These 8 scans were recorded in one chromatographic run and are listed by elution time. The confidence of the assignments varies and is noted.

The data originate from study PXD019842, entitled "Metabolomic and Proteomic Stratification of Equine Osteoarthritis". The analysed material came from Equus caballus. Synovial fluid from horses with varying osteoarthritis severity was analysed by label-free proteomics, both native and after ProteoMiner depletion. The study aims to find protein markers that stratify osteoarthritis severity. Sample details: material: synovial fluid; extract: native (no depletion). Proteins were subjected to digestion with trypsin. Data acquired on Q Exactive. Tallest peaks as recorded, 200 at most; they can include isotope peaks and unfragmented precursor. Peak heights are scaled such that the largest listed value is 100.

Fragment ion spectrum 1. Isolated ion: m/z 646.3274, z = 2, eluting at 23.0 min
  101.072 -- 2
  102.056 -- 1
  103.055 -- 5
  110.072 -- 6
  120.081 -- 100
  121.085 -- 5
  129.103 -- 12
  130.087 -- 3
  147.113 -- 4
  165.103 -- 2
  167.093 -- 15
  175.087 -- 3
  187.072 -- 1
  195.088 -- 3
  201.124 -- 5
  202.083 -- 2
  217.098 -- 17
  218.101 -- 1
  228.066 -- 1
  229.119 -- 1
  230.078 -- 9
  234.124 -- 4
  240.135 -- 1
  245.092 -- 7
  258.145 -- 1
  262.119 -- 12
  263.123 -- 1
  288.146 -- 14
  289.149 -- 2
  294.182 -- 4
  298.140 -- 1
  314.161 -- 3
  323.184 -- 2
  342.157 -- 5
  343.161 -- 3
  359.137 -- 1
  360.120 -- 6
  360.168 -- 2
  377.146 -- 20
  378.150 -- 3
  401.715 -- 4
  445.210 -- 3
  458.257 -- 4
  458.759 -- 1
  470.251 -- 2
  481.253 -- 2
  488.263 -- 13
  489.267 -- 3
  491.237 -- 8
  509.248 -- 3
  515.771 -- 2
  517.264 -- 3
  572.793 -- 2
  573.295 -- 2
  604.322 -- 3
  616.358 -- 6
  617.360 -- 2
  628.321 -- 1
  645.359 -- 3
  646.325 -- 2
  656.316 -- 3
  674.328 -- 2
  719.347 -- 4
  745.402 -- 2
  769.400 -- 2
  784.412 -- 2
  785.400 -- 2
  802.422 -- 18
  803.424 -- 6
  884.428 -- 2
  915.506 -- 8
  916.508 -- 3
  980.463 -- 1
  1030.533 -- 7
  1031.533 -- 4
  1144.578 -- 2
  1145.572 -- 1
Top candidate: FNDLGEKH[+57.0215]FK [75%]
Peaks accounted for: 120.081: Imm-F, 377.146: b3, 802.422: y6, 488.263: y3, 262.119: b2, 129.103: y1-18, 230.078: int. ND, 915.506: y7, 1030.533: y8, 245.092: b2-17, 616.358: y4, 360.120: b3-17, 803.424: y6 isotope, 110.072: Imm-H, 342.157: int. H[+57.0215]F, 121.085: Imm-F isotope, 201.124: int. DL-28, 401.715: y6^2, 147.113: y1, 458.257: y7^2, 234.124: a2, 294.182: y2, 1031.533: y8 isotope, 916.508: y7 isotope, 130.087: y1-17, 343.161: int. NDL, 378.150: b3 isotope, 489.267: y3 isotope, 509.248: int. GEKH[+57.0215], 314.161: int. H[+57.0215]F-28, 470.251: y3-18, 202.083: int. ND-28, 1144.578: y9, 515.771: y8^2, 784.412: y6-18, 617.360: y4 isotope, 572.793: y9^2, 323.184: int. KH[+57.0215], 785.400: y6-17, 745.402: y5, 573.295: y9^2 isotope, 646.325: p^2, 359.137: b3-18, 980.463: b8-18, 458.759: y7^2 isotope, 1145.572: y9 isotope, 187.072: int. GE, 263.123: b2 isotope, 102.056: Imm-E, 240.135: int. EK-18, 229.119: int. DL, 258.145: int. EK

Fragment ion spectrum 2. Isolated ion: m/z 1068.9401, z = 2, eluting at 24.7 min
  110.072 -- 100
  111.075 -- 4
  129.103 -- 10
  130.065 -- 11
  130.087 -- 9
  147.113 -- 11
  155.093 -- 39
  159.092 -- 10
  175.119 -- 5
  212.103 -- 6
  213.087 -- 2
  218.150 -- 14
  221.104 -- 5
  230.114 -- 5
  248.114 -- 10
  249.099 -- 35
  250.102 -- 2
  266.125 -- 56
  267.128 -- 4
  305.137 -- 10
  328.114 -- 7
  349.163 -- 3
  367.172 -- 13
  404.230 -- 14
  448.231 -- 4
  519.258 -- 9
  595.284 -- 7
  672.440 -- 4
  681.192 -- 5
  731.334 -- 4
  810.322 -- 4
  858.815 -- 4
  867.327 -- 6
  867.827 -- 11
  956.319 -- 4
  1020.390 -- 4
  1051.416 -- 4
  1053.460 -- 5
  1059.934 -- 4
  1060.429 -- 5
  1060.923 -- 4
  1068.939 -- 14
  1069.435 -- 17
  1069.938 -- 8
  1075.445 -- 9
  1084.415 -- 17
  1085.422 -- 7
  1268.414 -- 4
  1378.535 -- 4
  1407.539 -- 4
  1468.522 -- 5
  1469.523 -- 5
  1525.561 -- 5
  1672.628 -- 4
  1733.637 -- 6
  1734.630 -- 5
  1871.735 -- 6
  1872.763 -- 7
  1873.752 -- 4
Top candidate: HQTVEQNTDGC[+57.0215]NPDDWAK and a sodium ion in place of a proton (+21.982 Da), position not fixed by the fragments [40%]
Peaks accounted for: 110.072: Imm-H, 266.125: b2, 249.099: b2-17, 1069.435: p^2 isotope, 1084.415: y9, 1068.939: p^2, 218.150: y2, 404.230: y3, 367.172: b3, 867.827: b15^2 isotope, 147.113: y1, 159.092: Imm-W, 129.103: y1-18, 248.114: b2-18, 130.087: y1-17, 519.258: y4, 1069.938: p^2 2nd isotope, 1085.422: y9 isotope, 595.284: b5, 1733.637: b15, 212.103: int. NP, 867.327: b15^2, 1871.735: y16, 1525.561: y13-17, 1734.630: b15 isotope, 1053.460: b9, 230.114: int. QT, 1060.429: p-18^2 isotope, 448.231: b4-18, 858.815: b15-17^2, 1060.923: p-18^2 2nd isotope, 267.128: b2 isotope, 1059.934: p-18^2, 111.075: Imm-H isotope, 349.163: b3-18, 250.102: b2-17 isotope

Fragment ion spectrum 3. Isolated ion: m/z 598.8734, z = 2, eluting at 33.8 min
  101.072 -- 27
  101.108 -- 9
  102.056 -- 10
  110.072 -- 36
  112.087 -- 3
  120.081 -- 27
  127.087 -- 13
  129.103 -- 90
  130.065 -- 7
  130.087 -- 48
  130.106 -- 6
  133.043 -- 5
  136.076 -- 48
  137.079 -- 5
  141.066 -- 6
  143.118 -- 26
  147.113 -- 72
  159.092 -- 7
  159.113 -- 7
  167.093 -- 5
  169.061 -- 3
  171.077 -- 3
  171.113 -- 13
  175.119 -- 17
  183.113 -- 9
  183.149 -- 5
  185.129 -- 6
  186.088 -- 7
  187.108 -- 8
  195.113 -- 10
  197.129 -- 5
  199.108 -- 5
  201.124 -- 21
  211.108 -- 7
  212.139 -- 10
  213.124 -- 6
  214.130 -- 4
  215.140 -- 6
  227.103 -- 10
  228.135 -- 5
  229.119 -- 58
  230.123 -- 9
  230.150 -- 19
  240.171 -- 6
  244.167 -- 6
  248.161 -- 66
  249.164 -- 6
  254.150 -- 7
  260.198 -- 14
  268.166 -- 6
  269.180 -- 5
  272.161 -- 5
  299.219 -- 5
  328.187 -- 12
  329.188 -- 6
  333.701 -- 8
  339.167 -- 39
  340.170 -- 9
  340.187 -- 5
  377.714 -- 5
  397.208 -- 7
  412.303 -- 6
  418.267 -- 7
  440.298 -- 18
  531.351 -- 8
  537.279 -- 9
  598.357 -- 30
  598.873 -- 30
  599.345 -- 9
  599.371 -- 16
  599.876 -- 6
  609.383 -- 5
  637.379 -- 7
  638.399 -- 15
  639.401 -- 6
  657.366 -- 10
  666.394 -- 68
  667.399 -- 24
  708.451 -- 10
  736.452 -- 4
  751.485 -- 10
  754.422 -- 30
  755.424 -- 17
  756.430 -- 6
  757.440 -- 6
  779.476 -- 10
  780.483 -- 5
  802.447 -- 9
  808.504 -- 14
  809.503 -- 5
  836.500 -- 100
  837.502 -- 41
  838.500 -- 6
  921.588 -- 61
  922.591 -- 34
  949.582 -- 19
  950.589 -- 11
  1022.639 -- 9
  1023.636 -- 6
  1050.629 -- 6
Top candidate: [+57.0215]-RILPELGITK [80%]
Peaks accounted for: 836.500: b7, 129.103: y1-18, 147.113: y1, 666.394: b5, 248.161: y2, 921.588: a8, 130.087: y1-17, 837.502: b7 isotope, 922.591: a8 isotope, 598.873: p^2, 667.399: b5 isotope, 949.582: b8, 230.150: y2-18, 440.298: b3, 599.371: p^2 isotope, 638.399: a5, 808.504: a7, 950.589: b8 isotope, 779.476: b6, 751.485: a6, 102.056: Imm-E, 1022.639: a9, 101.108: Imm-K, 531.351: y5, 333.701: b5^2, 397.208: int. PELG, 418.267: y4, 254.150: int. GIT-18, 249.164: y2 isotope, 838.500: b7 2nd isotope, 639.401: a5 isotope, 1050.629: b9, 1023.636: a9 isotope, 599.876: p^2 2nd isotope, 757.440: y7, 412.303: a3, 130.106: y1-18 isotope, 272.161: int. GIT, 780.483: b6 isotope, 299.219: a2, 340.187: int. LPE, 809.503: a7 isotope, 214.130: b1, 112.087: Imm-R-17

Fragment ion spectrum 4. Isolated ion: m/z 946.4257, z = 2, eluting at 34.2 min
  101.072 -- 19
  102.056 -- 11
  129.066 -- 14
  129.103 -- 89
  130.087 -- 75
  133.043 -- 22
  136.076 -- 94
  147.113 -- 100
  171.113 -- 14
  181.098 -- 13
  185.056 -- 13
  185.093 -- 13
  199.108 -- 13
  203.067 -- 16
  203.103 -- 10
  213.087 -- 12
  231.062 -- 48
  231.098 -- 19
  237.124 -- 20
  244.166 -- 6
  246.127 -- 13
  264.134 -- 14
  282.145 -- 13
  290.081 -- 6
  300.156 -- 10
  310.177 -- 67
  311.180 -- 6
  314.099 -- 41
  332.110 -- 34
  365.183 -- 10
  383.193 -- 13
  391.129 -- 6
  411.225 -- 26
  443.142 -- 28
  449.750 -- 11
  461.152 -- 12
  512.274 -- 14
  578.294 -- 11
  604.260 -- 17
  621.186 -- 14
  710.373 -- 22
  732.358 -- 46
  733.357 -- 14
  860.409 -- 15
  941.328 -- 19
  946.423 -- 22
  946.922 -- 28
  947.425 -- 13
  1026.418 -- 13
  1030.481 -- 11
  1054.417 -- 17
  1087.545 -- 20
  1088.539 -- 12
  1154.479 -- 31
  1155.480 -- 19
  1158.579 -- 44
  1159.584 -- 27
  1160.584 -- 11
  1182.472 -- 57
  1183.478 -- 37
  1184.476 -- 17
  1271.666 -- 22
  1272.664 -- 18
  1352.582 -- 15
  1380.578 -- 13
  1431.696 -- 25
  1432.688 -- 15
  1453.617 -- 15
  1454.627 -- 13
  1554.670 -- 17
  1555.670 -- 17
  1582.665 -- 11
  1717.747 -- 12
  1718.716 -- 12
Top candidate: unidentified

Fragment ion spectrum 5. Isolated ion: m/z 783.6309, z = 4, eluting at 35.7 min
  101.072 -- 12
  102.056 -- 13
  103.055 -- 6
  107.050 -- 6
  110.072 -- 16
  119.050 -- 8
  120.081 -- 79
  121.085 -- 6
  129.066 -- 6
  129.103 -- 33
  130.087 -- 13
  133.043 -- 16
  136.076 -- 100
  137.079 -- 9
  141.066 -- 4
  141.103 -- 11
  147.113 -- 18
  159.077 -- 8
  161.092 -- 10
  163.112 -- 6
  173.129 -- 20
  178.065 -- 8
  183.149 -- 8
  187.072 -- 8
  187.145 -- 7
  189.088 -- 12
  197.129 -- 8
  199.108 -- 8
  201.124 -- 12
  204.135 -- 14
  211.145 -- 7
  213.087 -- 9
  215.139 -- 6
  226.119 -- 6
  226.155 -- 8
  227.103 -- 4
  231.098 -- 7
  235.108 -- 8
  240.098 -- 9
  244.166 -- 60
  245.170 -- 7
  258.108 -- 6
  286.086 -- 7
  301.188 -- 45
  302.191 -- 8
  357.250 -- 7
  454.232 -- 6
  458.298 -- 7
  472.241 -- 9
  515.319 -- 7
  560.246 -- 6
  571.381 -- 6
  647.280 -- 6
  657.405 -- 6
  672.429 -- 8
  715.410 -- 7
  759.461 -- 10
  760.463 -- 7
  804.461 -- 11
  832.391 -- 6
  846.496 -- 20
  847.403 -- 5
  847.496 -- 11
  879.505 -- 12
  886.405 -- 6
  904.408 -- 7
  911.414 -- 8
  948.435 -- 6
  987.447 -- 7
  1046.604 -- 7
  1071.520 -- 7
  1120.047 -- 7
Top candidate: unassigned

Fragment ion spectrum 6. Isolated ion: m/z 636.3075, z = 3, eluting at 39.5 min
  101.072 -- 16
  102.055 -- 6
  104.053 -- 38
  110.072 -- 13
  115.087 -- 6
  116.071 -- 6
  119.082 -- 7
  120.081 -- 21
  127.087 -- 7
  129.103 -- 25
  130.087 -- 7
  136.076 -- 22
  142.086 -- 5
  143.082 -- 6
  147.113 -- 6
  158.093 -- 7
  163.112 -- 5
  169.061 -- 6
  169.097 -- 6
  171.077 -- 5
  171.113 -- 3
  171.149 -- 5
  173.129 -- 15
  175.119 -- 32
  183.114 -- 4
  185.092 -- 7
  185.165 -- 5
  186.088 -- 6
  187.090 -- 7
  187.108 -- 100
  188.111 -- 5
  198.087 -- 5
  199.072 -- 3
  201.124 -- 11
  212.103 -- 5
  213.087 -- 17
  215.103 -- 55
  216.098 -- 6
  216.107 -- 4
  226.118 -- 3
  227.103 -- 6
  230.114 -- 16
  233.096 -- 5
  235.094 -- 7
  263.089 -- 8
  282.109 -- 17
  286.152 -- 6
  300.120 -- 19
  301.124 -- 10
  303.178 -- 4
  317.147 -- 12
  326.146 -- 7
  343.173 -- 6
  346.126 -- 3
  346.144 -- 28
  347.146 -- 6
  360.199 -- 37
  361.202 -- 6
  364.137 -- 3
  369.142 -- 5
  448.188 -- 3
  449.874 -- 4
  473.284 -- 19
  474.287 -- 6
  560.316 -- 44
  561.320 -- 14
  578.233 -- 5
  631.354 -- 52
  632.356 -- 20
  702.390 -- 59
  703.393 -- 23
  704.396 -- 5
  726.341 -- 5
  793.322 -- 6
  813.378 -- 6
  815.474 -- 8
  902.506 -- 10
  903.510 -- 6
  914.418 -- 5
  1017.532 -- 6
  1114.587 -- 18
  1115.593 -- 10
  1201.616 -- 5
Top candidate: DVMMTQSPDSLAASLGQR [99%]
Share of listed intensity explained: 80%
Cleavage: one end was not made by the enzyme
Peaks accounted for: 187.108: a2, 702.390: y7, 215.103: b2, 631.354: y6, 560.316: y5, 104.053: Imm-M, 360.199: y3, 175.119: y1, 346.144: b3, 703.393: y7 isotope, 632.356: y6 isotope, 473.284: y4, 300.120: int. SPD, 1114.587: y11, 282.109: int. SPD-18, 213.087: int. PD, 230.114: int. TQ, 101.072: Imm-Q, 173.129: int. SL-28, 561.320: y5 isotope, 317.147: int. TQS, 201.124: int. SL, 1115.593: y11 isotope, 902.506: y9, 815.474: y8, 263.089: int. MM, 158.093: y1-17, 185.092: int. SP, 235.094: int. MM-28, 186.088: int. GQ, 793.322: b7, 474.287: y4 isotope, 115.087: int. AA-28, 143.082: int. AA, 286.152: y2-17, 343.173: y3-17, 347.146: b3 isotope, 361.202: y3 isotope, 216.098: int. QS, 903.510: y9 isotope, 1017.532: y10, 188.111: a2 isotope, 704.396: y7 2nd isotope, 578.233: b5, 198.087: int. QS-18, 212.103: int. TQ-18, 233.096: int. MT, 1201.616: y12, 183.114: int. SL-18, 303.178: y2, 216.107: b2 isotope, 346.126: int. MMT-18, 448.188: int. MTQS, 364.137: int. MMT, 171.113: int. LG

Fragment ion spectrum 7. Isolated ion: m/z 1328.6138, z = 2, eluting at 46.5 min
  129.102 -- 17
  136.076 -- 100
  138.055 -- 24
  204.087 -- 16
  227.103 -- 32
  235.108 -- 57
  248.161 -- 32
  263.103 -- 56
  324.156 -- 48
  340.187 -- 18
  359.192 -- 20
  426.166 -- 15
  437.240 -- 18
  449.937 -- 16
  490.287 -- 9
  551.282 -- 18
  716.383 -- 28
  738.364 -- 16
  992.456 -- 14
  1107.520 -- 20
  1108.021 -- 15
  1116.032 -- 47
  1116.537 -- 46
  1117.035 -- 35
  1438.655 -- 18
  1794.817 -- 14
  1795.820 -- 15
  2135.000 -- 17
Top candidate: DFYPPEINIEWQSNGQPELETK with a sodium ion in place of a proton (+21.982 Da); the site is not settled [40%]
Peaks accounted for: 136.076: Imm-Y, 235.108: a2, 263.103: b2, 324.156: int. PPE, 1116.032: y19^2, 1116.537: y19^2 isotope, 1117.035: y19^2 2nd isotope, 227.103: int. PE, 248.161: y2, 359.192: y3-18, 1107.520: y19-17^2, 340.187: int. PEI, 551.282: int. PPEIN, 437.240: int. PPEI, 1438.655: y12, 129.102: y1-18, 738.364: y6, 1108.021: y19-17^2 isotope, 1795.820: y15 isotope, 426.166: b3, 1794.817: y15, 490.287: y4

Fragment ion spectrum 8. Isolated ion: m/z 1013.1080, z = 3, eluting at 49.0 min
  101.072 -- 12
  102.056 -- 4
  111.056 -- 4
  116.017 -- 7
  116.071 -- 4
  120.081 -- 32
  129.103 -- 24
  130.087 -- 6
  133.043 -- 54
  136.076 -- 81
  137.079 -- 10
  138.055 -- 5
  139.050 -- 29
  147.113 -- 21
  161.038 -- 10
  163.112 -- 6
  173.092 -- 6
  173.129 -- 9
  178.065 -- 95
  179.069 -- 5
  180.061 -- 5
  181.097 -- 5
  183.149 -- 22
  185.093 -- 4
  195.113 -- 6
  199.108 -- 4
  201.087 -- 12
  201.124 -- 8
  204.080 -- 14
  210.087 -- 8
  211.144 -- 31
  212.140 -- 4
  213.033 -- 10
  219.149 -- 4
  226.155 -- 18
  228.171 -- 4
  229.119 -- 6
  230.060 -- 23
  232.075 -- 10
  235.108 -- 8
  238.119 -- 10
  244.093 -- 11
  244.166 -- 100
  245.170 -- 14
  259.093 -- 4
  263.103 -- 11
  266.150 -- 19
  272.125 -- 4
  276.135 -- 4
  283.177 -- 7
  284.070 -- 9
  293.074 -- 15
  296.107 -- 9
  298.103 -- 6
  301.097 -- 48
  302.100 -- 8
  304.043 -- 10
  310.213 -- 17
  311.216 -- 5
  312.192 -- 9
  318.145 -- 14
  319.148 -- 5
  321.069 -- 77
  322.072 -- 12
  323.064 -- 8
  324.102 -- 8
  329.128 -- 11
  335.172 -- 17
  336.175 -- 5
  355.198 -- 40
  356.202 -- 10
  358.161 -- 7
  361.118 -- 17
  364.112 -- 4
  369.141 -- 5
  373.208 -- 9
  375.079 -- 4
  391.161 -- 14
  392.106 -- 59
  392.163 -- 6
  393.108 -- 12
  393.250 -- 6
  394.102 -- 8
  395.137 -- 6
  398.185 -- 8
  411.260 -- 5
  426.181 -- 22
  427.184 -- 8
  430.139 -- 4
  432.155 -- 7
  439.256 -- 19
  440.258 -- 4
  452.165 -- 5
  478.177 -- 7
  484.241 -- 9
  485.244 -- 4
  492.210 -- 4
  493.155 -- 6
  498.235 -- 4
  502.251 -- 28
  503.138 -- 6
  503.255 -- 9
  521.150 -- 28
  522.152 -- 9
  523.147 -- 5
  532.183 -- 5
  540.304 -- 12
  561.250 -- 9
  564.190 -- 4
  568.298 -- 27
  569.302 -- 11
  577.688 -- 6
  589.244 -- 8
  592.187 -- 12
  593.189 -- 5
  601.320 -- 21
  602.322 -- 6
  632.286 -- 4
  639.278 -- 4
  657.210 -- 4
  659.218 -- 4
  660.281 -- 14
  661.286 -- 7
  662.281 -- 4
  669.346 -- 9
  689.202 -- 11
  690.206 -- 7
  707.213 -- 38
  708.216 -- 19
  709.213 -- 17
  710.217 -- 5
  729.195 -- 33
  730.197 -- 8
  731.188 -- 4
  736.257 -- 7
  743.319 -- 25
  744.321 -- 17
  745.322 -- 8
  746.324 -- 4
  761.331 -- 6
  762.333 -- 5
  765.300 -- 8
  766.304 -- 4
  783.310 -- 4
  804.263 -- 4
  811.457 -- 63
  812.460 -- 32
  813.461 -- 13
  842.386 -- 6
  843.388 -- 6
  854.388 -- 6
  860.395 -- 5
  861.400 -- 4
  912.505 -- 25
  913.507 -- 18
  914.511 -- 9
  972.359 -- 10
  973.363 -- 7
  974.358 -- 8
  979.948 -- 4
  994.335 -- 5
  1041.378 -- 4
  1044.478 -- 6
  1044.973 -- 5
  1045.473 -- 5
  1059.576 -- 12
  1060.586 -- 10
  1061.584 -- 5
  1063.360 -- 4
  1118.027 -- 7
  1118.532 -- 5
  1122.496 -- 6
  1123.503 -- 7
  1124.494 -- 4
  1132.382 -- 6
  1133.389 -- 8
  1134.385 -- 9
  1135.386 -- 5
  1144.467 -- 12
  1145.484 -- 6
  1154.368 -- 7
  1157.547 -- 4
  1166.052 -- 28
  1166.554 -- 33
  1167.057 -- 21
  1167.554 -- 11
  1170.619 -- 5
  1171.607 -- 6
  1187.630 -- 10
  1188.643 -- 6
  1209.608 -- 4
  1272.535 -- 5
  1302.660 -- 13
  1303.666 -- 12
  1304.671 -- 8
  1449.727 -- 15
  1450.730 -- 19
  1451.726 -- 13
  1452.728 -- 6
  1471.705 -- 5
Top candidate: C[+57.0215]C[+57.0215]AEADPPAC[+57.0215]YATVFDQFTPLVEEPK + a sodium ion in place of a proton (+21.982 Da) (site open) [90%]
Peaks accounted for: 244.166: y2, 136.076: Imm-Y, 321.069: b2, 811.457: y7, 392.106: b3, 133.043: a1, 355.198: y3-18, 729.195: b6, 812.460: y7 isotope, 120.081: Imm-F, 211.144: int. PL, 521.150: b4, 502.251: y4, 568.298: int. PLVEE, 912.505: y8, 129.103: y1-18, 426.181: int. PPAC[+57.0215], 183.149: int. PL-28, 147.113: y1, 601.320: y5, 266.150: int. PPA, 1450.730: y12 isotope, 439.256: int. PLVE, 913.507: y8 isotope, 226.155: y2-18, 361.118: int. C[+57.0215]AE, 310.213: int. PLV, 1449.727: y12, 293.074: a2, 245.170: y2 isotope, 391.161: int. FDQ, 660.281: int. PPAC[+57.0215]YA, 204.080: int. C[+57.0215]A-28, 1302.660: y11, 1451.726: y12 2nd isotope, 813.461: y7 2nd isotope, 201.087: int. AE, 101.072: Imm-Q, 393.108: b3 isotope, 1303.666: y11 isotope, 592.187: b5, 1059.576: y9, 322.072: b2 isotope, 569.302: int. PLVEE isotope, 244.093: int. DQ, 263.103: int. FD, 329.128: int. PAC[+57.0215], 137.079: Imm-Y isotope, 232.075: int. C[+57.0215]A, 1060.586: y9 isotope, 356.202: y3-18 isotope, 1187.630: y10, 522.152: b4 isotope, 296.107: int. C[+57.0215]Y-28, 173.129: int. TV-28, 914.511: y8 2nd isotope, 484.241: y4-18, 373.208: y3, 312.192: int. TPL, 503.255: y4 isotope, 730.197: b6 isotope, 235.108: int. YA, 201.124: int. TV, 589.244: int. PPAC[+57.0215]Y, 427.184: int. PPAC[+57.0215] isotope, 324.102: int. C[+57.0215]Y, 1304.671: y11 2nd isotope, 1154.368: b10, 661.286: int. PPAC[+57.0215]YA isotope, 432.155: int. C[+57.0215]AEA, 358.161: int. VEE, 195.113: int. PP, 395.137: int. AC[+57.0215]Y, 229.119: int. VE, 1452.728: y12 3rd isotope, 493.155: a4, 130.087: y1-17, 1188.643: y10 isotope, 392.163: int. FDQ isotope, 173.092: int. AT, 602.322: y5 isotope, 503.138: b4-18, 1061.584: y9 2nd isotope, 411.260: int. TPLV, 593.189: b5 isotope, 994.335: b9, 181.097: int. TP-18, 311.216: int. PLV isotope, 440.258: int. PLVE isotope, 485.244: y4-18 isotope, 259.093: int. EE, 272.125: int. AEA, 492.210: int. DQFT, 564.190: a5, 102.056: Imm-E, 199.108: int. TP, 276.135: int. QF, 364.112: a3